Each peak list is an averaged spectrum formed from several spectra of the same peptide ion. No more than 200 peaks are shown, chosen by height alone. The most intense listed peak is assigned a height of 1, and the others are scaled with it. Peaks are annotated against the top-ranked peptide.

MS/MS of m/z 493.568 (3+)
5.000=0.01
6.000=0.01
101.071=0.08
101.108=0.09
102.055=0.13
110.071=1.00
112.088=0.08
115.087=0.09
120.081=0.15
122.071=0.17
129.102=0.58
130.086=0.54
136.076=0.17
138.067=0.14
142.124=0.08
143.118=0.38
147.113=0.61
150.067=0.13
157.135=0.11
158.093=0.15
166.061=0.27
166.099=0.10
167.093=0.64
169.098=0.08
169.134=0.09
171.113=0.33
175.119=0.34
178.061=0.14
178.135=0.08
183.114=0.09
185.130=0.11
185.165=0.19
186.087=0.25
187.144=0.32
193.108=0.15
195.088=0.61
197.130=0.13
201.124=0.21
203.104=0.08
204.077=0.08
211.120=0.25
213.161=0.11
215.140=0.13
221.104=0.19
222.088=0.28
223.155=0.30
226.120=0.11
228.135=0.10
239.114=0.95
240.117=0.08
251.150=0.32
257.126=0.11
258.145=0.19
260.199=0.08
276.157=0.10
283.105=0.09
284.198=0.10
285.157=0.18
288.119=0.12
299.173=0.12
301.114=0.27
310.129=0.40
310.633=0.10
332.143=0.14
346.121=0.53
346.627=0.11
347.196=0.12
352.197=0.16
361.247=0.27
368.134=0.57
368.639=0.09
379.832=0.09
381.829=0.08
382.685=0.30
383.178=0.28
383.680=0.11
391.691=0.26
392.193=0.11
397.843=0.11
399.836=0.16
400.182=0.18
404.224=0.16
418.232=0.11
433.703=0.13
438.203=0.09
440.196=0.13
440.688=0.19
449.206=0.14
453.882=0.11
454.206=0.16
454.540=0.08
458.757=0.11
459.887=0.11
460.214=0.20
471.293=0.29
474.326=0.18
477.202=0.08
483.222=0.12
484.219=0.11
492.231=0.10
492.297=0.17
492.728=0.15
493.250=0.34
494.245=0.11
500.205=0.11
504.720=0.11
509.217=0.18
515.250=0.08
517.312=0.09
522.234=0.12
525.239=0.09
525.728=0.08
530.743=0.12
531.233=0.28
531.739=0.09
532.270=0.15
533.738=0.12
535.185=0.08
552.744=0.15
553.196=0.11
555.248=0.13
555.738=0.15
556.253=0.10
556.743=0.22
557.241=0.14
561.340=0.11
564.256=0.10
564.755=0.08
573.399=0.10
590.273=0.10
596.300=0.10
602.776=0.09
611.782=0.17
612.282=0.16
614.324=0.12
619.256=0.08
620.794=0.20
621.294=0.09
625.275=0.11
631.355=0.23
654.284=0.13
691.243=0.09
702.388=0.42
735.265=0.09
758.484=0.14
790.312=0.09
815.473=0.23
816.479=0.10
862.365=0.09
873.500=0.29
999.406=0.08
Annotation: 101.11 imm(K) | 102.06 imm(E) | 110.07 imm(H) | 129.10 y1-18 | 130.09 y1-17 | 147.11 y1 | 211.12 a2 | 221.10 b2-18 | 239.11 b2 | 240.12 b2 13C | 257.13 int(NAA) | 258.15 y2-18 | 276.16 y2 | 299.17 int(INA) | 347.20 y3 | 352.20 b3 | 368.13 b6^2 | 368.64 b6^2 13C | 418.23 y4 | 440.20 y8-18^2 | 440.69 y8-17^2 | 449.21 y8^2 | 459.89 y12^3 | 504.72 y9-18^2 | 515.25 y5-17 | 522.23 b9-18^2 | 531.23 b9^2 | 531.74 b9^2 13C | 532.27 y5 | 555.25 y10-18^2 | 555.74 y10-17^2 | 564.26 y10^2 | 564.76 y10^2 13C | 611.78 y11-18^2 | 612.28 y11-18^2 13C | 620.79 y11^2 | 621.29 y11^2 13C | 735.27 b6
Best match: THLTEDVINAAEK with a potassium ion in place of a proton (+37.956 Da) (unlocalised)
Chance of being right: 0.99

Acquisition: Organism: Escherichia coli. Fragmentation type: HCD.